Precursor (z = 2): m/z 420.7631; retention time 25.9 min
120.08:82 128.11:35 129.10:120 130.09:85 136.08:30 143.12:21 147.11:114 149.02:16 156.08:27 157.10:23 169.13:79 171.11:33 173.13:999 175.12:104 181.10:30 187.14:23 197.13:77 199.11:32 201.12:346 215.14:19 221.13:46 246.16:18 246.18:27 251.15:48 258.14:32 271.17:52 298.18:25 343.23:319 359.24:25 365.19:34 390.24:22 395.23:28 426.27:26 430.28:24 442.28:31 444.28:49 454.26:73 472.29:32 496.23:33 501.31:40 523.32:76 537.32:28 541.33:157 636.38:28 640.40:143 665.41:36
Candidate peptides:
1. SIVPTPVK, probability 99%
PTMs: none
Monoisotopic mass: 839.5117 Da
Precursor mass error: -0.0 ppm
Matched intensity: 75%
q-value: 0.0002
Source protein: Hydroxymethylglutaryl-CoA lyase, mitochondrial (Hmgcl, P38060)
Protein's organism: Mus musculus
Precursor neutral mass: 839.512 Da
Peaks accounted for: 129.10 (y1-H2O), 130.09 (y1-NH3), 147.11 (y1), 169.13 (int. VP-CO), 171.11 (int. PT-CO), 173.13 (a2), 181.10 (int. PT-H2O), 197.13 (int. VP), 199.11 (int. PT), 201.12 (b2), 246.18 (y2), 271.17 (y5(2+)), 298.18 (int. VPT), 343.23 (y3), 395.23 (int. VPTP), 426.27 (y4-H2O), 444.28 (y4), 523.32 (y5-H2O), 541.33 (y5), 640.40 (y6)

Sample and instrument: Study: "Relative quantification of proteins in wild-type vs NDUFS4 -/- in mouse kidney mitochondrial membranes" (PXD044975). The specimen is from Mus musculus. Experimental condition: material: kidney mitochondrial membranes; genotype: Ndufs4 knockout (-/-); health: Leigh syndrome model; time: age 4-5 weeks. Proteins were digested with trypsin. Instrument: Q Exactive HF; fragmentation: HCD.